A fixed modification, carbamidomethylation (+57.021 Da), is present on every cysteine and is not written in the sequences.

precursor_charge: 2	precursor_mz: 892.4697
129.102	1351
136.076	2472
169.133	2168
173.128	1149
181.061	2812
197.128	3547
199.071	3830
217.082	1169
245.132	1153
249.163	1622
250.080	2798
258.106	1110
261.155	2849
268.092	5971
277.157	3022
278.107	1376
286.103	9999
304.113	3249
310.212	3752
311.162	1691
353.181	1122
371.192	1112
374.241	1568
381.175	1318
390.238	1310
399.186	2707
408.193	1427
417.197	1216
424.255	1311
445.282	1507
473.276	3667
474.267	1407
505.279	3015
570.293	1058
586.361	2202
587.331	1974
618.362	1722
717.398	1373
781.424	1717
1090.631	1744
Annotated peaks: y(1)-H2O+ at 129.10, Y immonium at 136.08, internal-PV-CO at 169.13, internal-PV at 197.13, b(2)-H2O+ at 199.07, b(2)+ at 217.08, internal-IM at 245.13, y(2)+ at 261.16, internal-IY at 277.16, b(3)-H2O+ at 286.10, b(3)+ at 304.11, internal-PVI at 310.21, y(3)+ at 374.24, internal-IYI at 390.24, b(4)-H2O+ at 399.19, internal-YIM at 408.19, b(4)+ at 417.20, internal-NPVI at 424.26, internal-PVIY at 473.28, y(4)+ at 505.28, internal-PVIYI at 586.36, y(5)+ at 618.36, internal-PVIYIM at 717.40, y(6)+ at 781.42, y(9)+ at 1090.63
Possible peptides:
- [Acetyl]-SSSIYNPVIYIMLNK	high, 90%
Modified residues: acetylation on the N-terminus
Elemental formula: C82H130N18O24S
Calculated monoisotopic mass: 1782.9226 Da
Matched intensity: 69%
Backbone bonds with an ion: 9 of 14
Source protein: Rhodopsin (Rho, P15409)
Protein positions: 297-311
Species: Mus musculus
Precursor neutral mass: 1782.925 Da
Order not shown by the fragments: S1-S2, Y5-N6, P7-I9, N14-K15

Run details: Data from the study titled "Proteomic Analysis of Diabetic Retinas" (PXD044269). Organism(s): Mus musculus. Digested with trypsin. Acquired on LTQ Orbitrap Velos with HCD.